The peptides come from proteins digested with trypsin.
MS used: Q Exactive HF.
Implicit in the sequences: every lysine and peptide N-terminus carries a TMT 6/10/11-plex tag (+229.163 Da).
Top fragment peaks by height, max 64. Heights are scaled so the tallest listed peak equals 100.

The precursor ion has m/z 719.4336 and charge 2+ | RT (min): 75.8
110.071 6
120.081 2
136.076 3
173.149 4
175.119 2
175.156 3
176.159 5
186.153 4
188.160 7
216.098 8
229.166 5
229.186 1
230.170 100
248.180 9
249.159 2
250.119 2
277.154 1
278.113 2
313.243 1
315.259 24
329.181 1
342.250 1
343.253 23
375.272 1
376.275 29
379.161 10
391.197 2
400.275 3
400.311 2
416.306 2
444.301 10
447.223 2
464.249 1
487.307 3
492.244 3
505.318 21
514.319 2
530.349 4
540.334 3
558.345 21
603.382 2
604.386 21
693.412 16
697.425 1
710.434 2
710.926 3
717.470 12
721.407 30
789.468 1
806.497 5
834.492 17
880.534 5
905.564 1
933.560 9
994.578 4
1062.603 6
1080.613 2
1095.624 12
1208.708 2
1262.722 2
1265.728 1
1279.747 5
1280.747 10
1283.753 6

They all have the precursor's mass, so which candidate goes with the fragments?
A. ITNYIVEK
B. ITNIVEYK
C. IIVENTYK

The answer is ITNYIVEK, option A.

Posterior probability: 99%
Peak identities:
m/z 376.275: y(1) +K
m/z 505.318: y(2) +E
m/z 604.386: y(3) +V
m/z 717.470: y(4) +I
m/z 880.534: y(5) +Y
m/z 994.578: y(6) +N
m/z 1095.624: y(7) +T
m/z 343.253: b(1) +I
m/z 444.301: b(2) +T
m/z 558.345: b(3) +N
m/z 721.407: b(4) +Y
m/z 834.492: b(5) +I
m/z 933.560: b(6) +V
m/z 1062.603: b(7) +E
m/z 487.307: y(2)-18
m/z 540.334: b(3)-18
m/z 315.259: a(1)
m/z 416.306: a(2)
m/z 530.349: a(3)
m/z 693.412: a(4)
m/z 806.497: a(5)
m/z 905.564: a(6)
m/z 710.434: prec-18(2+)
m/z 710.926: prec-17(2+)
m/z 216.098: int(TN)
m/z 249.159: int(YI-28)
m/z 250.119: int(NY-28)
m/z 277.154: int(YI)
m/z 278.113: int(NY)
m/z 379.161: int(TNY)
m/z 391.197: int(NYI)
m/z 492.244: int(TNYI)
m/z 136.076: immonium Y
m/z 230.170: tag ion